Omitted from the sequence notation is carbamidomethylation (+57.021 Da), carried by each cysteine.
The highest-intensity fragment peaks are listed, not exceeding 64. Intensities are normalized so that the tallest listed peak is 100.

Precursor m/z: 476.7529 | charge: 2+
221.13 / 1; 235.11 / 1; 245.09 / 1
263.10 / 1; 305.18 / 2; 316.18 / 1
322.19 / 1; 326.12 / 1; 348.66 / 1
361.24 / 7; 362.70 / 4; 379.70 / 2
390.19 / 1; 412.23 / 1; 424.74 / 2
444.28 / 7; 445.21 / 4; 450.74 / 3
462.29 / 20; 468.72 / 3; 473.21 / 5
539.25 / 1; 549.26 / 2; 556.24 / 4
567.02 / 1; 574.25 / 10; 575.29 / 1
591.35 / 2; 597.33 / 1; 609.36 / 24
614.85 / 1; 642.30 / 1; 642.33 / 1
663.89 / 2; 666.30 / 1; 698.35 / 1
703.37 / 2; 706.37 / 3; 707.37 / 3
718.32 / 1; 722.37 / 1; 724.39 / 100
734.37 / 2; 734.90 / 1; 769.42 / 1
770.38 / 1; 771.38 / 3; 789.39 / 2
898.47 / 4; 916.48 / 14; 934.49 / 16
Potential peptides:
  EVDFTK(hib)K, probability 0.60
  EVDFTKK(hib), probability 0.25
Precursor neutral mass: 951.491 Da
Labelled peaks for the first candidate:
| m/z | ion |
|---|---|
| 305.18 | y(4)^2 |
| 361.24 | y(2) |
| 362.70 | y(5)^2 |
| 412.23 | y(6)^2 |
| 444.28 | y(3)-18 |
| 462.29 | y(3) |
| 473.21 | b(4)-18 |
| 574.25 | b(5)-18 |
| 591.35 | y(4)-18 |
| 609.36 | y(4) |
| 706.37 | y(5)-18 |
| 724.39 | y(5) |

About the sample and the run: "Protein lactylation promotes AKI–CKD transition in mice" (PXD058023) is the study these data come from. The sample was prepared from Mus musculus. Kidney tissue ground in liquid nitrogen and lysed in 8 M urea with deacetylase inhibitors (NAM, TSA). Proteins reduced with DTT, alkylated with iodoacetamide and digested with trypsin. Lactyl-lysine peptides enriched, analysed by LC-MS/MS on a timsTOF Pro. Recorded for this sample: material: kidney. Proteins were digested with trypsin. Analysis was carried out on timsTOF Pro. Processing: isotope clusters collapsed and converted to charge 1; other peaks left as measured.